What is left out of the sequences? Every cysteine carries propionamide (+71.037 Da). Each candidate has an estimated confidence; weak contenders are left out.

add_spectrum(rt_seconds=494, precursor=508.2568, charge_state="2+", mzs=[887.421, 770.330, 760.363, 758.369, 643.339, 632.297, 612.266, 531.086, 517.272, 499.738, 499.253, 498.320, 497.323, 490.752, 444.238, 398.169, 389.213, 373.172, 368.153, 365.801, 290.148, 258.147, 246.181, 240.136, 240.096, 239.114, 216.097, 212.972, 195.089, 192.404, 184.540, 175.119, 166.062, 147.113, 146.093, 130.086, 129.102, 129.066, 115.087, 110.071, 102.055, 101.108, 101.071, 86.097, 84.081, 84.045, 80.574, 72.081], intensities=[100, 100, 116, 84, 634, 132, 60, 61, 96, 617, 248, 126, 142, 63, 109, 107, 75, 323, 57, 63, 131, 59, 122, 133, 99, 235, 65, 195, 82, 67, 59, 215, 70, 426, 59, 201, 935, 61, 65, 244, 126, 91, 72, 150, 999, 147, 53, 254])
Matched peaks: V immonium (72.08), E-H2O immonium (84.05), K-NH3 immonium (84.08), a1 (101.11), E immonium (102.06), y1-H2O (129.10), y1-NH3 (130.09), y1 (147.11), b2-H2O (240.14), y2 (246.18), b2 (258.15), b3 (373.17), internal PGNE (398.17), precursor-H2O^2+ (499.25), precursor-NH3^2+ (499.74), y6 (643.34), y7 (758.37), b7 (770.33), y8 (887.42)
Best candidate: KEDPGNEVK, confident
Modified residues: none; Elemental formula: C42H70N12O17; Calculated mass: 1014.4982 Da; Share of listed intensity explained: 65%; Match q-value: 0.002; Organism: Bos taurus; Stretches of unproven order: P4-E7

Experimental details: Sample source (organism): Bos taurus. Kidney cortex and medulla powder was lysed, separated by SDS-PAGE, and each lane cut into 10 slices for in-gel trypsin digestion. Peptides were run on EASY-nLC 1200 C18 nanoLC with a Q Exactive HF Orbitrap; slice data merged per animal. The sample: strain: German Holstein; material: kidney cortex and medulla; medium: total mixed ration, 15% crude protein. Protease for the digest: trypsin. MS used: Q Exactive HF.